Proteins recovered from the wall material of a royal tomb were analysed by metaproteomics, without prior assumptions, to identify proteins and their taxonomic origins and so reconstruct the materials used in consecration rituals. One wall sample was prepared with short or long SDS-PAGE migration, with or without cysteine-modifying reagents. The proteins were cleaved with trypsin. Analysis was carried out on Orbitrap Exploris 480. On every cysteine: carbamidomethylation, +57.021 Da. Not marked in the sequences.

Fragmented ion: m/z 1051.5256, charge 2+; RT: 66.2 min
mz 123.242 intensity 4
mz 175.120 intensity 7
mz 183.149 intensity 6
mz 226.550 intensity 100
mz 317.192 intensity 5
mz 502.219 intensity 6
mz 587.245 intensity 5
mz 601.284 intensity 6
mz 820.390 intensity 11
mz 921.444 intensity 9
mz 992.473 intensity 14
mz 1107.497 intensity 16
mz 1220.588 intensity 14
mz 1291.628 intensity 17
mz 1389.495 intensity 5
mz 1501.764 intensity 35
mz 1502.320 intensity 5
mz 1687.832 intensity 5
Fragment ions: 175.12 y1, 317.19 y3, 601.28 b6, 820.39 y8, 921.44 y9, 992.47 y10, 1107.50 y11, 1220.59 y12, 1291.63 y13, 1501.76 y15, 1687.83 y17
Best match: VVDTGEPIALDATGPAYDAAR
Conf.: confident, 99%
Formula: C91H144N24O33
Calculated monoisotopic mass: 2101.0328 Da
Precursor error: +1.8 ppm
Bond coverage: 10 of 20
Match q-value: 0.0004
Neutral mass: 2101.037 Da
Stretches of unproven order: V1-T4, G5-E6, P7-I8, G14-D18